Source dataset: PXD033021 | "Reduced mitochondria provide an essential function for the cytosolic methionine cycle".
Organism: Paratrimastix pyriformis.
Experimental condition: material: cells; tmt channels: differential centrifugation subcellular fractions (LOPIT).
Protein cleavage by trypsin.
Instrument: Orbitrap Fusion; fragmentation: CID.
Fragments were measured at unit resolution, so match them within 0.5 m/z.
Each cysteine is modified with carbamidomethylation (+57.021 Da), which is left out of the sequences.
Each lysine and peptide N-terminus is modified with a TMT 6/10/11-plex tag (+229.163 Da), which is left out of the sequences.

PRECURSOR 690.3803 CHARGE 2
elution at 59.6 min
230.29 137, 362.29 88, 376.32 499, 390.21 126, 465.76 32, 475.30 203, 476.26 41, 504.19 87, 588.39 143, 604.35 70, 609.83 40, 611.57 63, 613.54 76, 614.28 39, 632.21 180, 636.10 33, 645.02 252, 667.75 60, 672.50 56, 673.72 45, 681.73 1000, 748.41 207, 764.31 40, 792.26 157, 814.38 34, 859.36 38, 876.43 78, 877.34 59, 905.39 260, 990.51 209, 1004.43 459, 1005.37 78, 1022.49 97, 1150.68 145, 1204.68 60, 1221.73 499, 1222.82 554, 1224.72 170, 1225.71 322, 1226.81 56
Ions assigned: 376.32 [y1], 475.30 [y2], 588.39 [y3], 748.41 [y4], 876.43 [y5], 990.51 [y6], 390.21 [b1], 504.19 [b2], 632.21 [b3], 792.26 [b4], 905.39 [b5], 1004.43 [b6], 859.36 [y5-17], 614.28 [b3-18], 362.29 [a1], 604.35 [a3], 764.31 [a4], 681.73 [precursor-18^2], 1005.37 [b6 isotope]
Leading candidate: CNQCLVK - very strong
Monoisotopic mass: 1378.7467 Da; Error: -0.5 ppm; Bonds covered: 6 of 6; Observed mass: 1378.746 Da